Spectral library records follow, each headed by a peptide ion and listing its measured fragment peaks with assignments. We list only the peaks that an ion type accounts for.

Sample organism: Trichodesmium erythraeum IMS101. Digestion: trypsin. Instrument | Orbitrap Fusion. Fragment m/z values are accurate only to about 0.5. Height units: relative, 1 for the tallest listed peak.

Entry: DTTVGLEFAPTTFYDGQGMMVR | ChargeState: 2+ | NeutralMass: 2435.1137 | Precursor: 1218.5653
MZ, Abund, ion
175.1, 0.11, y(1)
274.1, 0.09, y(2)
300.2, 0.32, b(3)-H2O
399.2, 0.21, b(4)-H2O
405.2, 0.08, y(3)
456.2, 0.13, b(5)-H2O
474.3, 0.11, b(5)
518.2, 0.08, y(4)-H2O
569.2, 0.13, b(6)-H2O
587.3, 0.10, b(6)
593.3, 0.14, y(5)
698.3, 0.09, b(7)-H2O
778.4, 1.00, y(7)
779.3, 0.38, y(7) isotope
893.4, 0.10, y(8)
1056.4, 0.12, y(9)
1203.4, 0.13, y(10)
1304.5, 0.13, y(11)
1305.5, 0.07, y(11) isotope
1485.6, 0.08, y(13)-NH3
1502.6, 0.84, y(13)
1503.6, 0.80, y(13) isotope
1573.6, 0.20, y(14)
1574.6, 0.22, y(14) isotope
1720.7, 0.18, y(15)
1721.7, 0.14, y(15) isotope
END
P(correct): 0.99

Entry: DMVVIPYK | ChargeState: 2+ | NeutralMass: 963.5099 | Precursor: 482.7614
MZ, Abund, ion
147.3, 0.10, y(1)
219.2, 0.49, a(2)
229.1, 0.03, b(2)-H2O
247.1, 0.22, b(2)
310.2, 0.15, y(2)
346.2, 0.06, b(3)
389.2, 0.04, y(3)-H2O
407.3, 1.00, y(3)
408.2, 0.23, y(3) isotope
445.2, 0.01, b(4)
520.3, 0.17, y(4)
521.3, 0.06, y(4) isotope
619.3, 0.10, y(5)
620.4, 0.04, y(5) isotope
718.4, 0.11, y(6)
719.4, 0.06, y(6) isotope
END
P(correct): 0.99

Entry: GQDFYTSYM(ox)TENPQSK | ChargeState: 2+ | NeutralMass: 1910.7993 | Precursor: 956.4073
MZ, Abund, ion
136.1, 0.12, imm(Y)
169.1, 0.07, b(2)-NH3
186.1, 0.21, b(2)
234.2, 0.15, y(2)
283.1, 0.10, b(3)-H2O
284.1, 0.27, b(3)-NH3
301.1, 0.41, b(3)
345.2, 0.12, y(3)-NH3
362.1, 0.08, y(3)
431.2, 0.09, b(4)-NH3
441.2, 0.11, y(4)-H2O
448.2, 0.08, b(4)
459.2, 1.00, y(4)
556.4, 0.11, y(5)-NH3
573.3, 0.45, y(5)
574.3, 0.08, y(5) isotope
593.3, 0.07, b(5)-H2O
702.4, 0.15, y(6)
703.3, 0.07, y(6) isotope
803.4, 0.26, y(7)
804.4, 0.07, y(7) isotope
950.3, 0.15, y(8)
1113.5, 0.08, y(9)
1193.4, 0.06, b(10)-NH3
1200.5, 0.13, y(10)
1301.5, 0.21, y(11)
1302.5, 0.07, y(11) isotope
END
P(correct): 0.99